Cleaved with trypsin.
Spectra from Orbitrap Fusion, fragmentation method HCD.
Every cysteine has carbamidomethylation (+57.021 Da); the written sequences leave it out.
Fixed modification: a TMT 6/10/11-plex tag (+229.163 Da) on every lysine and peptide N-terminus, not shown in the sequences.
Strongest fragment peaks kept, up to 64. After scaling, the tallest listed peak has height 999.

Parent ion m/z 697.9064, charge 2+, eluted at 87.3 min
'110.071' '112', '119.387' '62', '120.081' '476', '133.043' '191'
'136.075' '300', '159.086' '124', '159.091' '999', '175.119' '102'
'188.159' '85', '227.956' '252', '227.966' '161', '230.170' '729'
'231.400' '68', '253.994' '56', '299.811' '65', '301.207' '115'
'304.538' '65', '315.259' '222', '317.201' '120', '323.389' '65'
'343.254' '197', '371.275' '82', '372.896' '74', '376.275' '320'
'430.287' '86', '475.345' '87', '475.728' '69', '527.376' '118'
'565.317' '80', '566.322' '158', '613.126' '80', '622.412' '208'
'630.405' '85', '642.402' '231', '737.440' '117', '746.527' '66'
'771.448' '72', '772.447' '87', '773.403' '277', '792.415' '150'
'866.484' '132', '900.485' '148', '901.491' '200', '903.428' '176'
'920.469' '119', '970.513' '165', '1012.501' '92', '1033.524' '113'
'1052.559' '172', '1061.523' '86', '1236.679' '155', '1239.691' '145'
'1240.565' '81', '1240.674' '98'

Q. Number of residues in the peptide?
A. 7 residues.

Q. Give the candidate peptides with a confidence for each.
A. IWEDFVK (99%)

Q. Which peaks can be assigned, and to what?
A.
y1+	376.275
y2+	475.345
y3+	622.412
y4+	737.440
y5+	866.484
y6+	1052.559
b1+	343.254
b4+	773.403
b5+	920.469
a1+	315.259
F immonium	120.081
W immonium	159.091
whole tag	230.170

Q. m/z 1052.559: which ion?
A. Ion y6+ is the peak at m/z 1052.559: the last 6 residues (WEDFVK), charge 1+.